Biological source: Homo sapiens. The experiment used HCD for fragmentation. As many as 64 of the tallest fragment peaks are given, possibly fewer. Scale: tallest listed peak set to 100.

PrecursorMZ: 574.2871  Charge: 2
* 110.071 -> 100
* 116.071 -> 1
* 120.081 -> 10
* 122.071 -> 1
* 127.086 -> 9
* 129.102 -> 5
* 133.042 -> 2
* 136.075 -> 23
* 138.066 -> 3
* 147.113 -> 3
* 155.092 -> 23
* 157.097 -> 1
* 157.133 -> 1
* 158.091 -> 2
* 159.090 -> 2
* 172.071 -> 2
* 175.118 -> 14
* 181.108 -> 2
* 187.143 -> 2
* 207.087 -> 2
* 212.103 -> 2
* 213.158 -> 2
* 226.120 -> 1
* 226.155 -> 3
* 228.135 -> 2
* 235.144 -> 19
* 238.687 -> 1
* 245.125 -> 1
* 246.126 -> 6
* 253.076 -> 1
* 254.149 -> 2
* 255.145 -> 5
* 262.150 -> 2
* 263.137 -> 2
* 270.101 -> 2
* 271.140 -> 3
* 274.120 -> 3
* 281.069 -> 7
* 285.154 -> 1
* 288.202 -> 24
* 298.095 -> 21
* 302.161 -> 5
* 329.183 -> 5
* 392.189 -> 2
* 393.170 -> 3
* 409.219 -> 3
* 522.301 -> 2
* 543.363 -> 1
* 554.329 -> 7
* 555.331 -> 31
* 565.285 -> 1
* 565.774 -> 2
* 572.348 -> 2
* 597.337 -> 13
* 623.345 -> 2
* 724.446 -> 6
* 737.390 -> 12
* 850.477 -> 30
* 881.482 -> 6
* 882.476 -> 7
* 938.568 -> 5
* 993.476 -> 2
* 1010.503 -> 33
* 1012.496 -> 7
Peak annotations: y1 at 175.118, y2 at 262.150, y3 at 409.219, y4 at 522.301, y5 at 623.345, y6 at 737.390, y7 at 850.477, y8 at 1010.503, b2 at 298.095, y1-17 at 158.091, y2-17 at 245.125, y3-17 at 392.189, y8-17 at 993.476, b3-18 at 393.170, a2 at 270.101, p-18(2+) at 565.285, p-17(2+) at 565.774, int LN at 228.135, int C[Carbamidomethyl]L-28 at 246.126, int C[Carbamidomethyl]L at 274.120, int LNT at 329.183, imm(H) at 110.071, imm(F) at 120.081, imm(C(cam)) at 133.042
Interpretation: HC[Carbamidomethyl]LNTLFSR
Chance of being right: 0.99
Mods: carbamidomethylation on C2
Elemental formula: C49H78N16O14S
From protein: Probable ATP-dependent RNA helicase DDX6 (DDX6, P26196)
Neutral mass: 1146.560 Da
Order taken from the database: none